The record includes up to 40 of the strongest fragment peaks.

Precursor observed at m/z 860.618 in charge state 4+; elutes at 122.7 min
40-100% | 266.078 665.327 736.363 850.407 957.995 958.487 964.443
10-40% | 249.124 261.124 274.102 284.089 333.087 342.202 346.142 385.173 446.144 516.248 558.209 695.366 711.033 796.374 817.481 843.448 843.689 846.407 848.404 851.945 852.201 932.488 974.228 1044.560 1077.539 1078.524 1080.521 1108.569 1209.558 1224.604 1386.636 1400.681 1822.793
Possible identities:
  GLC[Carbamidomethyl]GDMNGEQYDEFQSPTGEFLNNADQFQK (60%)
  something unlisted (40%)
Fragment assignments:
mz,ion
665.33,y5
736.36,y6 +A
850.41,y7 +N
964.44,y8 +N
1077.54,y9 +L
1224.60,y10 +F
848.40,y15^2
796.37,y14-NH3^2
333.09,internal C[Carbamidomethyl]GD
385.17,internal PTGE

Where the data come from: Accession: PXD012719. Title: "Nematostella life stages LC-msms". Sample from Nematostella vectensis. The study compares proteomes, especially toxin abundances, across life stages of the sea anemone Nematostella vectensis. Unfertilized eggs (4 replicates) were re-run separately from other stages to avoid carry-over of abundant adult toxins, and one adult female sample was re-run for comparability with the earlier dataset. Eggs dejellied with cysteine; lysis in 8 M urea/ammonium bicarbonate, DTT/iodoacetamide, trypsin digestion, C18 StageTip desalting; nanoUHPLC 180-min gradient on 50 cm PepMap C18, Q Exactive Plus, data-dependent top-15 HCD. Proteins were proteolysed with trypsin. MS2 fragmentation method: HCD.